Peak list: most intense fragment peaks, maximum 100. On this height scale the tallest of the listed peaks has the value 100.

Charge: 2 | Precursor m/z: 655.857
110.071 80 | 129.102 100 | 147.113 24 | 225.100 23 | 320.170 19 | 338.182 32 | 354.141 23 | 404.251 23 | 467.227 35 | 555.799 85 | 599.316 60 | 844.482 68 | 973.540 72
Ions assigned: {"129.10": "y1-H2O", "555.80": "y9++", "110.07": "immonium H", "973.54": "y8", "844.48": "y7", "599.32": "y10++", "467.23": "b4", "338.18": "b3", "147.11": "y1", "404.25": "y3", "354.14": "internal SHE", "225.10": "internal SH", "320.17": "b3-H2O"}
Possible peptides:
1. ISHELQAQKEK, 0.99
Modifications: none
Share of listed intensity explained: 100%
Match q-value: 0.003
Protein match: Uncharacterized protein (DPMN_110240, A0A9D4QMX9)
Taxon: Dreissena polymorpha
Precursor neutral mass: 1309.699 Da
Order not fixed by the main ion series: L5-Q8, K9-E10

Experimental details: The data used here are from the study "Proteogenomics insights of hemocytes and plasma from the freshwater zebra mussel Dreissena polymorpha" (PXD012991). The sample was prepared from Dreissena polymorpha. Peptides were produced with trypsin as the protease. These spectra were measured on Q Exactive.